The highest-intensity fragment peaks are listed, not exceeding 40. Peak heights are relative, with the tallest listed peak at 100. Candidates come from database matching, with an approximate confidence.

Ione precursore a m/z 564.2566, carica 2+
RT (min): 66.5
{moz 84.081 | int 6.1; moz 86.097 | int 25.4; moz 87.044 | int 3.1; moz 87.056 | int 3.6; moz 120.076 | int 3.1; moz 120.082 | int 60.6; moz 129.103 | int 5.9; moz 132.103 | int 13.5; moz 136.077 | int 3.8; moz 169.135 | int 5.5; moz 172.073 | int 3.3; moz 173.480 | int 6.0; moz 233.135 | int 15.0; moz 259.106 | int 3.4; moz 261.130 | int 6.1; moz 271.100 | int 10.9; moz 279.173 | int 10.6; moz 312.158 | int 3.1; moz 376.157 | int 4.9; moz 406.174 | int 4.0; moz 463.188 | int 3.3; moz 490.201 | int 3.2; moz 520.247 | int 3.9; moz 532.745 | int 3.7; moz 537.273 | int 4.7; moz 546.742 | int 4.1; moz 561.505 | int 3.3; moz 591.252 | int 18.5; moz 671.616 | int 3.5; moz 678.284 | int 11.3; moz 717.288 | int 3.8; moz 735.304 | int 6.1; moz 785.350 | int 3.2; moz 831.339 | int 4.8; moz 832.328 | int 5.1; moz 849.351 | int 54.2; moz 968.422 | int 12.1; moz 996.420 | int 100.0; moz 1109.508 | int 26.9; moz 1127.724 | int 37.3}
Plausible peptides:
* M[Oxidation]IDSGASGNFI [0.99]
Calculated mass: 1126.4965 Da
Precursor mass error: +1.9 ppm
Intensity explained: 75%
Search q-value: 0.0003
Organism: Homo sapiens
Peaks accounted for: immonium L/I (86.097), immonium N (87.056), immonium F (120.082), y1 (132.103), GN internal (172.073), a2 (233.135), SGN internal (259.106), b2 (261.130), y2 (279.173), b3-CH4SO (312.158), b3 (376.157), SGNF internal (406.174), b4 (463.188), y5-NH3 (520.247), y5 (537.273), b6 (591.252), b7 (678.284), b8-H2O (717.288), b8 (735.304), b9-CH4SO (785.350), b9-H2O (831.339), b9-NH3 (832.328), b9 (849.351), a10 (968.422), b10 (996.420)

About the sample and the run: The sample is from Homo sapiens. Sample conditions: run type: fraction series; strain: SK-N-MC expressing HLA-A*02:01; material: cells; health: Ewing sarcoma; treatment: untreated; extract: HLA class I peptides (bb7.2 immunoprecipitation); fraction: 10. Undigested sample; no protease applied. Mass spectrometer: Orbitrap Fusion.